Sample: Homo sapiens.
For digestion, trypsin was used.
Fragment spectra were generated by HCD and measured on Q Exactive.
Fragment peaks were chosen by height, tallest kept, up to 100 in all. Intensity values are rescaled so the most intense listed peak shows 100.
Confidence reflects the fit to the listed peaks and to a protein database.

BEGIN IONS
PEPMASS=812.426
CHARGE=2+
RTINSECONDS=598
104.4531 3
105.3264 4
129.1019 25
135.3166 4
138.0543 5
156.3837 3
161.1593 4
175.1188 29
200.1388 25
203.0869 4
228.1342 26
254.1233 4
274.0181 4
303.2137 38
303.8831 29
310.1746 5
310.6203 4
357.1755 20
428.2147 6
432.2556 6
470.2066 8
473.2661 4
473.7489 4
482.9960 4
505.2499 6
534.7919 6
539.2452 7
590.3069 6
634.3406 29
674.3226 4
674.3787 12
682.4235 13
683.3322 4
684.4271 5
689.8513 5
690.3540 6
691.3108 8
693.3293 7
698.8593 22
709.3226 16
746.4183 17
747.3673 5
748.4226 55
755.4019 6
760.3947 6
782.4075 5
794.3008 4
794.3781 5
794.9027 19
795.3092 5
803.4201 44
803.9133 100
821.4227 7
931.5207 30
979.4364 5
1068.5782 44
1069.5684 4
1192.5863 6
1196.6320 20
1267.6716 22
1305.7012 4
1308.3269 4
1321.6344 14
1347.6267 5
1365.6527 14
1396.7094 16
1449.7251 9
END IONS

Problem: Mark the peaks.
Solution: 175.1188 = y1, 200.1388 = a2, 228.1342 = b2, 303.2137 = y2, 357.1755 = b3, 428.2147 = b4, 432.2556 = y3, 534.7919 = y8^2, 539.2452 = b5-NH3, 590.3069 = y9-NH3^2, 634.3406 = y10^2, 674.3787 = y5, 689.8513 = y11-H2O^2, 690.3540 = y11-NH3^2, 693.3293 = b6, 698.8593 = y11^2, 755.4019 = y12^2, 803.4201 = y6, 803.9133 = prec-NH3^2, 821.4227 = b7, 931.5207 = y7, 1068.5782 = y8, 1192.5863 = b10, 1196.6320 = y9, 1267.6716 = y10, 1321.6344 = b11, 1396.7094 = y11, 1449.7251 = b12

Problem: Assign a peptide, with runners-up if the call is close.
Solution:
1) NLEAQHKELEEKR, probability 99%

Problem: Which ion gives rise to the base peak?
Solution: The annotation at m/z 803.9133 is prec-NH3^2, which stands for the whole peptide after loss of ammonia.

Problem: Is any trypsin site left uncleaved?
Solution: 2; cleavage was missed after K7 and K12.

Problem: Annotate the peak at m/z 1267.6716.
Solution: Ion: y10. m/z: 1267.6716. Corresponds to the last 10 residues (AQHKELEEKR), charge 1+.